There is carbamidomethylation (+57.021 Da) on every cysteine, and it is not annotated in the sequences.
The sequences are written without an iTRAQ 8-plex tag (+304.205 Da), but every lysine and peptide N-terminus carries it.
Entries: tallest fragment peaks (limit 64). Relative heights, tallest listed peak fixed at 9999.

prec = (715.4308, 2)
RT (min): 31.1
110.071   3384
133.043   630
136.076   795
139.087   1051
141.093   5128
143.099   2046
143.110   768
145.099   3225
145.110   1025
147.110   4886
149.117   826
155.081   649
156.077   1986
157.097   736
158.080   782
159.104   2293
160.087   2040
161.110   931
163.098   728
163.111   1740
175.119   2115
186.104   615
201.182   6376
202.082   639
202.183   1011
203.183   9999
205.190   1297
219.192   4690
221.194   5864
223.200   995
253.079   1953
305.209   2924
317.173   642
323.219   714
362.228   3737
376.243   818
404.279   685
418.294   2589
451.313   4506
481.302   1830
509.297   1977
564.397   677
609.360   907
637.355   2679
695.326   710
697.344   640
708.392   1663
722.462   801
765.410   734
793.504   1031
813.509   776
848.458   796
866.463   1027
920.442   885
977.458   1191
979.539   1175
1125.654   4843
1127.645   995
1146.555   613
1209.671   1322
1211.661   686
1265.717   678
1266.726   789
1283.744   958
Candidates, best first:
  GFQAGTLK (near certain, 99%)
Formula: C51[13C]14H108N16[15N]2O17 | Calculated monoisotopic mass: 1428.8550 Da | Intensity explained: 22% | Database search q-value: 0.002 | Protein: phospholipase D (C7M84_008512, A0A3R7PIK3) | Organism: Penaeus vannamei | Order taken from the database: none
Ion assignments: 305.209: tag ion; 362.228: b_1; 451.313: y_1; 481.302: a_2; 509.297: b_2; 564.397: y_2; 609.360: a_3; 637.355: b_3; 708.392: b_4; 722.462: y_4; 765.410: b_5; 793.504: y_5; 848.458: b_6-H2O; 866.463: b_6; 979.539: b_7

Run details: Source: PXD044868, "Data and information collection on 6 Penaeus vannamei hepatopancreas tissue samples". Source organism: Penaeus vannamei. Sample details: material: hepatopancreas; treatment: white spot syndrome virus infection; time: 12 h post infection. Digestion of the proteins employed trypsin. Recorded on Q Exactive HF.